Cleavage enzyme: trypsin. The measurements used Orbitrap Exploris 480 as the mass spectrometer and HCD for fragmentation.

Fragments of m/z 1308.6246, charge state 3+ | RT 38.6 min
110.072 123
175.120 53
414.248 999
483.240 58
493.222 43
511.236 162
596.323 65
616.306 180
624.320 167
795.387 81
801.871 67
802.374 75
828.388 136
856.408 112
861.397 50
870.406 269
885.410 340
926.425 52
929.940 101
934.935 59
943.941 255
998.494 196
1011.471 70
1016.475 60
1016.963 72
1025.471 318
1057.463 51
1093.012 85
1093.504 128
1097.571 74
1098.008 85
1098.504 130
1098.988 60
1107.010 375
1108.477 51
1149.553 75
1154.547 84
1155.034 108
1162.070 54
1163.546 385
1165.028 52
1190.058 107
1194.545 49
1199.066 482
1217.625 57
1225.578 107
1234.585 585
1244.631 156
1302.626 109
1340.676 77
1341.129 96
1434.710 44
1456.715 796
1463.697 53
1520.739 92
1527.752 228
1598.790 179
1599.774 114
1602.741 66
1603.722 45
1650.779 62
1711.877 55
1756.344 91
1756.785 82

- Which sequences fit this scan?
  ELMHLGNMMHSHALHFYYLAAPDFVLGPDSDPAAR
Confidence in the match: secure, 99%

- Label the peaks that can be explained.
  414.248: y4; 1456.715: y14; 1234.585: b21^2; 1199.066: b20^2; 1163.546: b19^2; 1107.010: b18^2; 885.410: y9; 1025.471: b17^2; 870.406: b15^2; 943.941: b16^2; 1527.752: y15; 998.494: y10; 616.306: y6; 1598.790: y16; 624.320: b5; 511.236: b4; 1244.631: y12; 828.388: y8; 1098.504: b18-18^2 isotope; 110.072: immonium H; 1302.626: precursor-18^3; 1155.034: b19-17^2; 1225.578: b21-18^2; 1190.058: b20-18^2; 1098.008: b18-18^2; 1154.547: b19-18^2; 795.387: b7; 802.374: b14^2 isotope; 1097.571: y11; 1016.963: b17-17^2; 801.871: b14^2; 1602.741: b14; 596.323: a5; 1650.779: y30^2; 1016.475: b17-18^2; 934.935: b16-18^2; 483.240: a4; 1711.877: y17; 175.120: y1; 1463.697: b25^2; 926.425: b8; 1057.463: b9; 861.397: b15-18^2; 493.222: b4-18

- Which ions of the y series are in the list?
  y1, y4, y6, y8, y9, y10, y11, y12, y14, y15, y16, y17 and y30.